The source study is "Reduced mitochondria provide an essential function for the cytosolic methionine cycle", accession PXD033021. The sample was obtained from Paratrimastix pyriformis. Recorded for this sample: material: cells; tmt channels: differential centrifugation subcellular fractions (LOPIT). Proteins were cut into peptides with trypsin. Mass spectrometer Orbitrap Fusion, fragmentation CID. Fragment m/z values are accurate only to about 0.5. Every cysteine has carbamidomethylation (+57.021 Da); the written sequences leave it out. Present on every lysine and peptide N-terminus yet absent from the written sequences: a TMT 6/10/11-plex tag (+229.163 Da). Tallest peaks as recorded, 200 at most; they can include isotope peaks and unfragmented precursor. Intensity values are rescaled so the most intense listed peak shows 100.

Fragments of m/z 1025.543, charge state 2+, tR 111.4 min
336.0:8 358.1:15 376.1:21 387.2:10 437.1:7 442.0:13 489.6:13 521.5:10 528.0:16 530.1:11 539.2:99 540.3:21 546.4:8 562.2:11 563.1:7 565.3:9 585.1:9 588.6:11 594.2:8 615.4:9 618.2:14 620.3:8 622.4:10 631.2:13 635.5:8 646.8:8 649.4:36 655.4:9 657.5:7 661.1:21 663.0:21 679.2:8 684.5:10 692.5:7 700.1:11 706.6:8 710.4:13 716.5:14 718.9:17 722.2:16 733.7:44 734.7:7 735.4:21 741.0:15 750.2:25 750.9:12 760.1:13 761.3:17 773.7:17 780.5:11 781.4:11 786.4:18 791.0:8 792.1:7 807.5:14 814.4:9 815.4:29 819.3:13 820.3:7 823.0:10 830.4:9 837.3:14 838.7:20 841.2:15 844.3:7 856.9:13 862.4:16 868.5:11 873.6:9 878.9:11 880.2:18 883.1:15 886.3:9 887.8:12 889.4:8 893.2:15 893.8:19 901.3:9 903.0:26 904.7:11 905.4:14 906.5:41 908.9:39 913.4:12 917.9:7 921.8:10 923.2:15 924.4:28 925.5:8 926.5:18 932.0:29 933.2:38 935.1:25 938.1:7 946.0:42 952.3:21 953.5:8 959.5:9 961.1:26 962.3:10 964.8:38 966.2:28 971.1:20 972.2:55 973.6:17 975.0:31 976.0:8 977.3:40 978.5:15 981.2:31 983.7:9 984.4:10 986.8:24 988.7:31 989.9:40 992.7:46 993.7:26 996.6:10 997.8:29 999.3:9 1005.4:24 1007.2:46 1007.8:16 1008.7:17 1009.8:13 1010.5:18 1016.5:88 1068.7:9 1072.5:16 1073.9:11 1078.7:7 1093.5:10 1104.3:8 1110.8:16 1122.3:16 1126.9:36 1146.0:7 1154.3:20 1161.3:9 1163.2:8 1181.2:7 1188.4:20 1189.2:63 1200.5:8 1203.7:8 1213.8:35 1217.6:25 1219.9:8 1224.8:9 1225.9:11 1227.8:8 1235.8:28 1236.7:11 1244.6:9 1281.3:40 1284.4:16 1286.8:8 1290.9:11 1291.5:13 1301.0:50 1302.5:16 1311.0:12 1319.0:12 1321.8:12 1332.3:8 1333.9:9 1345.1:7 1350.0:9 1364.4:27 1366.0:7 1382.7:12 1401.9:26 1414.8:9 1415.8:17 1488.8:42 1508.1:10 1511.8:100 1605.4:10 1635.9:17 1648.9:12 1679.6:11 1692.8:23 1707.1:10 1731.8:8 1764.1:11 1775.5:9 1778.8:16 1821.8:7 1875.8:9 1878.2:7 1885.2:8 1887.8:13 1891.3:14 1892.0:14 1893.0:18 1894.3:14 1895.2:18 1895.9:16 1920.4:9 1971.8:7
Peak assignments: 539.2 = y5; 540.3 = y5+i; 649.4 = b4; 692.5 = y13-H2O(2+); 815.4 = y7; 837.3 = b6; 906.5 = b7-H2O; 924.4 = b7; 925.5 = b7+i; 1016.5 = precursor-H2O(2+); 1126.9 = y10; 1213.8 = y11; 1217.6 = b10-H2O; 1235.8 = b10; 1236.7 = b10+i; 1301.0 = y12; 1382.7 = b11; 1401.9 = y13; 1488.8 = y14; 1511.8 = b12; 1635.9 = y15; 1692.8 = y16
Ranked matches:
* QGFSTSSPTLFEPAVPR	almost certain
Chemical formula: C90[13C]4H145N22[15N]O28
Share of listed intensity explained: 22%
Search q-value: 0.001
Taxon: Paratrimastix pyriformis
Precursor neutral mass: 2049.071 Da
Termini: one end was not made by the enzyme
Residues whose order the peaks leave open: P8-L10, P13-R17